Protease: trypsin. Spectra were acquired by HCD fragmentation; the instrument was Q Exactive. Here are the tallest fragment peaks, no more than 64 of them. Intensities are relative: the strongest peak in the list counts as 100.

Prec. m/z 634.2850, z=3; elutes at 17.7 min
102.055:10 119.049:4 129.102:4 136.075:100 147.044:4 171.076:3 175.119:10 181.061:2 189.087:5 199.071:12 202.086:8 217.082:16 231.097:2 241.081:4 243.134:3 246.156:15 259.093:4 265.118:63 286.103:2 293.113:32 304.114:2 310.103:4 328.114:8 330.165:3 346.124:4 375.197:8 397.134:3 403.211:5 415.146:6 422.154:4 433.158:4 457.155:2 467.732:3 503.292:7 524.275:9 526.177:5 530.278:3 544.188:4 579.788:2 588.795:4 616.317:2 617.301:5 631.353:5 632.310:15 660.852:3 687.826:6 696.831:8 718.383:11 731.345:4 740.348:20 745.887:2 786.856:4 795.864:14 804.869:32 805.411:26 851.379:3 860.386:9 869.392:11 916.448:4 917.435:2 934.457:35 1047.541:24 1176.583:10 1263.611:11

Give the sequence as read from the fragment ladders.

Precursor at m/z 634.2850 and 3+, hence neutral mass 1899.833 Da.

y ladder, starting at 19.018 for water plus a proton, read from the C-terminus:
y1 175.119: +156.101 = R
y2 246.156: +71.037 = A
y3 375.197: +129.041 = E
y4 503.292: +128.095 = K
y5 631.353: +128.061 = Q
y6 718.383: +87.030 = S
y7 805.411: +87.028 = S
y8 934.457: +129.046 = E
y9 1047.541: +113.084 = L/I
y10 1176.583: +129.042 = E
y11 1263.611: +87.028 = S
Delta (MH+ - last y): 637.23 = an unassigned stretch

Starting from a proton (1.007), the b series reads from the N-terminus:
b2 293.113: +292.106 = a gap that could be E + Y
b3 422.154: +129.041 = E

Between the cleavages of b 422.154 and y 1263.611, by the precursor mass: 216.08 = a gap that could be D + T, or E + S

Putting the steps together: <gap 292.106>E<gap 216.08>SELESSQKEAR. This is not a full sequence. L stands for leucine or isoleucine, which have the same mass.

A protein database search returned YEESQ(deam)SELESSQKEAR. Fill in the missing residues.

The gap of 292.106 is YE, calculated 292.106.
The gap of 216.08 is SQ(deam), calculated 216.075.
Total: 1899.833 Da calculated, 1899.833 Da from the precursor.

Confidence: 0.99
Ion assignments: Imm-E (102.055) | Imm-Y (136.075) | y1 (175.119) | ES-CO internal (189.087) | ES-H2O internal (199.071) | ES internal (217.082) | EE-CO internal (231.097) | EE-H2O internal (241.081) | EL internal (243.134) | y2 (246.156) | EE internal (259.093) | a2 (265.118) | SQ(deam)S-H2O internal (286.103) | b2 (293.113) | SQ(deam)S internal (304.114) | EES-H2O internal (328.114) | SEL internal (330.165) | EES internal (346.124) | y3 (375.197) | y7(2+) (403.211) | b3 (422.154) | ESQ(deam)S internal (433.158) | y8(2+) (467.732) | y4 (503.292) | y9(2+) (524.275) | y10-H2O(2+) (579.788) | y10(2+) (588.795) | y5 (631.353) | y11(2+) (632.310) | y12-H2O(2+) (687.826) | y12(2+) (696.831) | y6 (718.383) | y13-H2O(2+) (731.345) | y13(2+) (740.348) | y14-H2O(2+) (795.864) | y14(2+) (804.869) | y7 (805.411) | y15-H2O(2+) (860.386) | y15(2+) (869.392) | y8-H2O (916.448) | y8-NH3 (917.435) | y8 (934.457) | y9 (1047.541) | y10 (1176.583) | y11 (1263.611)